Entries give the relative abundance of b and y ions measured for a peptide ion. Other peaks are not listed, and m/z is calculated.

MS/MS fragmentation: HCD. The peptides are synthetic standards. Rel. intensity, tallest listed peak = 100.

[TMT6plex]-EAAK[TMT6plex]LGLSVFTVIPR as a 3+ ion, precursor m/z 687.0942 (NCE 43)
[175.119, 38] [y1+]
[272.172, 77] [y2+]
[359.213, 55] [b1+]
[385.256, 20] [y3+]
[429.776, 47] [b4++]
[430.250, 32] [b2+]
[484.324, 12] [y4+]
[486.318, 25] [b5++]
[501.287, 25] [b3+]
[514.829, 58] [b6++]
[571.371, 49] [b7++]
[585.372, 19] [y5+]
[614.887, 100] [b8++]
[664.421, 68] [b9++]
[732.440, 24] [y6+]
[737.955, 55] [b10++]
[788.479, 42] [b11++]
[815.516, 14] [y13++]
[831.509, 12] [y7+]
[838.013, 4] [b12++]
[851.035, 14] [y14++]
[858.545, 4] [b4+]
[894.555, 3] [b13++]
[918.541, 25] [y8+]
[943.082, 8] [b14++]
[1028.651, 2] [b6+]
[1031.625, 7] [y9+]
[1088.646, 30] [y10+]
[1141.734, 2] [b7+]
[1201.730, 14] [y11+]

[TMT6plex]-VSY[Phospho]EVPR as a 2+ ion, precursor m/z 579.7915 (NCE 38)
[175.119, 40] [y1+]
[272.172, 100] [y2+]
[329.239, 31] [b1+]
[371.240, 25] [y3+]
[416.271, 10] [b2+]
[500.283, 3] [y4+]
[659.300, 10] [b3+]
[743.312, 2] [y5+]
[788.343, 74] [b4+]
[830.344, 23] [y6+]
[887.411, 42] [b5+]

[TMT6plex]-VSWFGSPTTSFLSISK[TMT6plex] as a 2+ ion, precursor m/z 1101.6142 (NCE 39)
[329.239, 89] [b1+]
[376.276, 52] [y1+]
[416.271, 100] [b2+]
[463.308, 86] [y2+]
[556.332, 6] [y8++]
[576.392, 31] [y3+]
[602.350, 61] [b3+]
[663.424, 67] [y4+]
[749.418, 42] [b4+]
[776.508, 25] [y5+]
[806.440, 41] [b5+]
[893.472, 58] [b6+]
[923.576, 16] [y6+]
[1010.608, 16] [y7+]
[1091.572, 7] [b8+]
[1111.656, 9] [y8+]
[1192.620, 5] [b9+]
[1212.704, 4] [y9+]
[1279.652, 9] [b10+]
[1309.756, 32] [y10+]
[1396.788, 7] [y11+]
[1426.720, 7] [b11+]
[1453.810, 13] [y12+]
[1539.804, 5] [b12+]
[1600.878, 6] [y13+]
[1626.837, 2] [b13+]
[1786.958, 1] [y14+]
[1873.990, 2] [y15+]

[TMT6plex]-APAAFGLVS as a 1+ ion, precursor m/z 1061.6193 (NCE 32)
[205.118, 1] [y2+]
[301.207, 78] [b1+]
[398.260, 8] [b2+]
[469.297, 41] [b3+]
[522.292, 2] [y5+]
[540.334, 80] [b4+]
[687.403, 53] [b5+]
[744.424, 76] [b6+]
[761.419, 27] [y8+]
[857.508, 100] [b7+]
[956.577, 59] [b8+]